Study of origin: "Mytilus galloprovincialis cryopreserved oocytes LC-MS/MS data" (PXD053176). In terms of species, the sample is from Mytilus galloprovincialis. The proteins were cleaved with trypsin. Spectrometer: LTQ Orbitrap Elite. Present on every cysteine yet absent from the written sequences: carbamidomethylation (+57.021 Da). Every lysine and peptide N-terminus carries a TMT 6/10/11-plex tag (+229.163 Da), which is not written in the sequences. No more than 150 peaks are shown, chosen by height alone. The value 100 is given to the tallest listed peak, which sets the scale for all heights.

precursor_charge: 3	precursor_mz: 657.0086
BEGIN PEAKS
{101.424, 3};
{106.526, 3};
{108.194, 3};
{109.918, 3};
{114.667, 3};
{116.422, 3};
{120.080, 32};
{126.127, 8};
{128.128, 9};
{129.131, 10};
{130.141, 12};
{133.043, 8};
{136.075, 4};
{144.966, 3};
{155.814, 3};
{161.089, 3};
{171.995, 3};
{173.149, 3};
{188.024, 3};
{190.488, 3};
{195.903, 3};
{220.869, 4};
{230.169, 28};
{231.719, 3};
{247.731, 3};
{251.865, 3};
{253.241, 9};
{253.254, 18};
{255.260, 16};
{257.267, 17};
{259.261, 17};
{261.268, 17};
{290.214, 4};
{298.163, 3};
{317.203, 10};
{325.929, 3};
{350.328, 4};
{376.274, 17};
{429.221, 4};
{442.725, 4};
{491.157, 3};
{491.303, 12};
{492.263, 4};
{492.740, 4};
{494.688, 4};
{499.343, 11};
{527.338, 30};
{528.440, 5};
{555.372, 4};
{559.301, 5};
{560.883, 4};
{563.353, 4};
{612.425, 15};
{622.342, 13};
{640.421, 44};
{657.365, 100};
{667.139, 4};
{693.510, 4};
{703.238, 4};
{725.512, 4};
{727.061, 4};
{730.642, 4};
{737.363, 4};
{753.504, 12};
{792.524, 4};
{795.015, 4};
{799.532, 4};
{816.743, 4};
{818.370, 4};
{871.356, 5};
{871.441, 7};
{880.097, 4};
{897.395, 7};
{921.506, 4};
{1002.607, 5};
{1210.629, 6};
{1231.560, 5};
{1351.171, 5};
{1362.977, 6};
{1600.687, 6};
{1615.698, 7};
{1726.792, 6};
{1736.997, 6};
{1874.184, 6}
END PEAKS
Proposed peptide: SPLIIFGDCDMDK
Certainty: firm, 99%
Elemental formula: C81[13C]8H143N17[15N]2O26S2; Error: -3.2 ppm; Matched intensity: 40%; Cleavages seen: 9 of 12; Order taken from the database: P2-L3, F6-D8
Peak assignments: 120.08: immonium F, 126.13: reporter ion, 128.13: reporter ion, 129.13: reporter ion, 130.14: reporter ion, 133.04: immonium C(cam), 230.17: whole tag, 317.20: b1, 376.27: y1, 491.30: y2, 499.34: a3, 527.34: b3, 612.43: a4, 622.34: y3, 640.42: b4, 725.51: a5, 737.36: y4, 753.50: b5, 897.40: y5